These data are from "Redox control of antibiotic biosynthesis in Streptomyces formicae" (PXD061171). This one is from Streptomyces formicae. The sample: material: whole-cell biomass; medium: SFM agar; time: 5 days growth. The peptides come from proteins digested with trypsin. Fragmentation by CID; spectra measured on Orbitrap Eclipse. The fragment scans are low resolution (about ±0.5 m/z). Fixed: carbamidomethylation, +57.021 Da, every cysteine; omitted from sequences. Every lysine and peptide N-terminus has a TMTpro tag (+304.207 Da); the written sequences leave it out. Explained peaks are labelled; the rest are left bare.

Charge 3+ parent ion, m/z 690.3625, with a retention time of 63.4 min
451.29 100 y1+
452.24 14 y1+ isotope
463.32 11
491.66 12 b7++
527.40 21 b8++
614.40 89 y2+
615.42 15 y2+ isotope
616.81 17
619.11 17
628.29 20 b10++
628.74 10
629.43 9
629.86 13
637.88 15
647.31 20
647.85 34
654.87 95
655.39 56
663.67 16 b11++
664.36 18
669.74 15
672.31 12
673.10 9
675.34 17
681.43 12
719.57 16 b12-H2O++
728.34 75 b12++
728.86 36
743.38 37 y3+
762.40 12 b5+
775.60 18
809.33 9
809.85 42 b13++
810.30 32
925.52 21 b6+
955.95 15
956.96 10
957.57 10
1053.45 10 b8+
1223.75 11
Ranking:
- AASDLYGADSAEYK, probability 0.90
Mods: only the fixed ones; Theoretical neutral mass: 2068.0610 Da; Error: +2.3 ppm; Explained intensity: 49%; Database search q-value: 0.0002; Source protein: Neutral metalloproteinase (KY5_5585c, A0A291QGM5); Measured neutral mass: 2068.066 Da; Stretches of unproven order: A1-L5, D9-S10